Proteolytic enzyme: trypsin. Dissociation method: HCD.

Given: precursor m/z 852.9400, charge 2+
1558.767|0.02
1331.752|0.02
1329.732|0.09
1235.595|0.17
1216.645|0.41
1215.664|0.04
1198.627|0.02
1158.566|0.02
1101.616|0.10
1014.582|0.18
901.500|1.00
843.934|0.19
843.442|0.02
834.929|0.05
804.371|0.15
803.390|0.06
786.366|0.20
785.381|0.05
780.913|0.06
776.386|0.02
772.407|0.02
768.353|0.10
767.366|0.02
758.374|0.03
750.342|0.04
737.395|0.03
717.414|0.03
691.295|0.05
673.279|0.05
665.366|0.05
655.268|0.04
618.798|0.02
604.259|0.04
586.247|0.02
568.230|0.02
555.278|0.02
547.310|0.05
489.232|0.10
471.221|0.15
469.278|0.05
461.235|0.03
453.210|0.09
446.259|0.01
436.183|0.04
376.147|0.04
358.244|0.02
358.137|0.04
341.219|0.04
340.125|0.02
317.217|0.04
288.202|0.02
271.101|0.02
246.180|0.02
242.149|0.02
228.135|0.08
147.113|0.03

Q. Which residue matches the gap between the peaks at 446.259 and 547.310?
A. A gap of 101.051 fits threonine (T), residue mass 101.048.

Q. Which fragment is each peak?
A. y_1 +K 147.113, y_2 +V 246.180, y_3 +A 317.217, y_4 +E 446.259, y_5 +T 547.310, y_7 +GL 717.414, y_9 +PS 901.500, y_10 +I 1014.582, y_11 +S 1101.616, y_12 +N[+0.9840] 1216.645, y_13 +L 1329.732, y_13 2+ 665.366, y_15 2+ +GS 737.395, y_16 2+ +S 780.913, b_5 376.147, b_6 +L 489.232, b_7 +N[+0.9840] 604.259, b_8 +S 691.295, b_9 +I 804.371, b_13 1158.566, b_17 1558.767, y_12-H2O 1198.627, b_4-H2O 271.101, b_5-H2O 358.137, b_6-H2O 471.221, b_7-H2O 586.247, b_8-H2O 673.279, b_9-H2O 786.366, a_6 461.235, precursor-H2O 2+ 843.934

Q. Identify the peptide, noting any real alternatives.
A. GSSGSLN[+0.9840]SIPSGLTEAVK
Probability: 99%

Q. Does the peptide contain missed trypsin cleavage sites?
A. None.

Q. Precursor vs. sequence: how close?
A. The m/z calculates to 852.9362, so the error is +4.5 ppm.

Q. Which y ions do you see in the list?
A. y1, y2, y3, y4, y5, y7, y9, y10, y11, y12, y13, y15 and y16.

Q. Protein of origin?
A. Toll-like receptor 2 (TLR2, O60603), residues 38 to 55.